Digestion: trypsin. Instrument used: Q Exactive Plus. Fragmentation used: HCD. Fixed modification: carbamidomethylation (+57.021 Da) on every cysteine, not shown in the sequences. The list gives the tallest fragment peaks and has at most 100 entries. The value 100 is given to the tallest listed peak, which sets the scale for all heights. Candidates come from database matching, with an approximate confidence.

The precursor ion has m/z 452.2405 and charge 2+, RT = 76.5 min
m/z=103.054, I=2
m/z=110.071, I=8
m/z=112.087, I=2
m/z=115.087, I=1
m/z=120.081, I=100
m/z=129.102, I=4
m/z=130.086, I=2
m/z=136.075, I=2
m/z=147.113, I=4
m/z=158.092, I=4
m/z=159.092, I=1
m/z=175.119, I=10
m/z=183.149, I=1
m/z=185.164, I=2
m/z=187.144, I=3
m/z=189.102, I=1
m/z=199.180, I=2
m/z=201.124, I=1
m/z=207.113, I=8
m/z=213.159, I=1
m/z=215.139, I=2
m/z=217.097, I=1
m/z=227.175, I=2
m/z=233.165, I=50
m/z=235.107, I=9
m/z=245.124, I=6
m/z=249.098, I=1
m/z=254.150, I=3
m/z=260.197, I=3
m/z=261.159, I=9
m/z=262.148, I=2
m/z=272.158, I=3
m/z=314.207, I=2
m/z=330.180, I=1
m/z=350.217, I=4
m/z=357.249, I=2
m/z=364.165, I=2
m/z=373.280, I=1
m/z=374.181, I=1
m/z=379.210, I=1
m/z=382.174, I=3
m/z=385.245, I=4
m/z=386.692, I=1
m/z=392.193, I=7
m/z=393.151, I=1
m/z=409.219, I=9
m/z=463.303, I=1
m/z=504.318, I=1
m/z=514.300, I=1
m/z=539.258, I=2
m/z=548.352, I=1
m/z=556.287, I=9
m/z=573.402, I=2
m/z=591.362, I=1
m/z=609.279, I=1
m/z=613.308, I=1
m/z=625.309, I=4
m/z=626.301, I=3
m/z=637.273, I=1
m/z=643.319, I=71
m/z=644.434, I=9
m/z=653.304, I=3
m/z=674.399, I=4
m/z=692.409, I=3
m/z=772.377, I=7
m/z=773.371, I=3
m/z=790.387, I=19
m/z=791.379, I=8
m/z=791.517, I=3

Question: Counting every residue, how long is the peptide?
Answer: 7 residues.

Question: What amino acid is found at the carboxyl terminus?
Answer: R = arginine.

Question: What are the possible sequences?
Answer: LFSFFSR, probability 0.99

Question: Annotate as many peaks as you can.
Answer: 175.119 (y(1)) | 262.148 (y(2)) | 409.219 (y(3)) | 556.287 (y(4)) | 643.319 (y(5)) | 790.387 (y(6)) | 261.159 (b(2)) | 158.092 (y(1)-NH3) | 245.124 (y(2)-NH3) | 392.193 (y(3)-NH3) | 539.258 (y(4)-NH3) | 625.309 (y(5)-H2O) | 772.377 (y(6)-H2O) | 386.692 (y(6)-H2O(2+)) | 330.180 (b(3)-H2O) | 233.165 (a(2)) | 207.113 (int. FS-CO) | 217.097 (int. FS-H2O) | 235.107 (int. FS) | 364.165 (int. FSF-H2O) | 382.174 (int. FSF) | 112.087 (imm. R-NH3) | 120.081 (imm. F)